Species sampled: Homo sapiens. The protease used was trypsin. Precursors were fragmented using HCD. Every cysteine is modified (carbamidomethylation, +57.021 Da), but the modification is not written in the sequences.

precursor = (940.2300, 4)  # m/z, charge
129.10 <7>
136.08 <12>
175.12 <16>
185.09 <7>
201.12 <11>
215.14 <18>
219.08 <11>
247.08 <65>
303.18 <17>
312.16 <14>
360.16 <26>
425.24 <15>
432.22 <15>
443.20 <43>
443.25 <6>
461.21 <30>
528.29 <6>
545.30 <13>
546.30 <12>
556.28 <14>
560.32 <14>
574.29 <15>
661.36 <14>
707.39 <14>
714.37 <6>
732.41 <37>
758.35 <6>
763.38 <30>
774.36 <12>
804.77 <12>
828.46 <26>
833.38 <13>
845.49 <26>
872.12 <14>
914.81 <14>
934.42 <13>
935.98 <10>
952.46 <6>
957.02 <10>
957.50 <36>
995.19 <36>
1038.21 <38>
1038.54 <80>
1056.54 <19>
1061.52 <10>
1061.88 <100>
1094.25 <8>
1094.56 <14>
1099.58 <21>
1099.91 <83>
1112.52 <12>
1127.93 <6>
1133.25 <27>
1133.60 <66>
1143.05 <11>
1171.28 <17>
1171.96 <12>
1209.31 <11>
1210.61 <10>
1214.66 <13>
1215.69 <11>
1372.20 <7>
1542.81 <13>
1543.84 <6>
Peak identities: [(175.12, "y1"), (303.18, "y2"), (432.22, "y3"), (560.32, "y4"), (661.36, "y5"), (732.41, "y6"), (845.49, "y7"), (1214.66, "y10"), (707.39, "y12^2+"), (1542.81, "y13"), (828.46, "y14^2+"), (957.02, "y16^2+"), (804.77, "y20^3+"), (872.12, "y22^3+"), (1372.20, "y23^2+"), (1038.54, "y26^3+"), (1099.91, "y28^3+"), (1133.60, "y29^3+"), (1171.28, "y30^3+"), (247.08, "b2"), (360.16, "b3"), (461.21, "b4"), (574.29, "b5"), (774.36, "b7"), (443.20, "b4-H2O"), (556.28, "b5-H2O"), (219.08, "a2"), (546.30, "a5"), (935.98, "parent-NH3^4+"), (215.14, "internal-LT"), (443.25, "internal-DLTL")]
Rank 1: MDLTLAELQEMASRQQQ[Deamidated]QIEAQQQLLATKEQR (0.40) or MDLTLAELQEMASRQQQQ[Deamidated]IEAQQQLLATKEQR (0.35) or MDLTLAELQEMASRQ[Deamidated]QQQIEAQQQLLATKEQR (0.10) or MDLTLAELQEMASRQQ[Deamidated]QQIEAQQQLLATKEQR (0.10)